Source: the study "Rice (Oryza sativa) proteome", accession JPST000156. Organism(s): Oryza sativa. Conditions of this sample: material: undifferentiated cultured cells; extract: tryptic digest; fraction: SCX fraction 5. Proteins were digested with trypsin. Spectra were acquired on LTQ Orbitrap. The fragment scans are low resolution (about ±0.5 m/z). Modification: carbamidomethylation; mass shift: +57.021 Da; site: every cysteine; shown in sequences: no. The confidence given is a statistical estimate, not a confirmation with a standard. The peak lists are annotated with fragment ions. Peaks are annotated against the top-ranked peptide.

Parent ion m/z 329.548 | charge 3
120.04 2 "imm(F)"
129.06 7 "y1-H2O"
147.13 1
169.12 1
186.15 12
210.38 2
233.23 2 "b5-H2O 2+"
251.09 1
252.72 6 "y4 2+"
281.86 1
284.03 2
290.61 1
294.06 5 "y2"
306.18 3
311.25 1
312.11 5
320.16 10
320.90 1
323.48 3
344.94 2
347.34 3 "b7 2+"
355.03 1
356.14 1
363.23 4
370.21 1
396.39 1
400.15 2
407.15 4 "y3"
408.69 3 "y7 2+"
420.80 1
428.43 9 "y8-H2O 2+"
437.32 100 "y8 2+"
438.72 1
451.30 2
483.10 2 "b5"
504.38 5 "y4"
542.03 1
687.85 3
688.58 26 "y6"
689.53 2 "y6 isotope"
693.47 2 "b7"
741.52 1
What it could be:
1. IGKPSPLFK, 99%
Chemical formula: C48H79N11O11
Calculated mass: 985.5961 Da
Intensity explained: 72%
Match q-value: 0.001
From protein: Probable methionine--tRNA ligase (Os06g0508700, Q9ZTS1)
Position in protein: 562-570
Measured neutral mass: 985.622 Da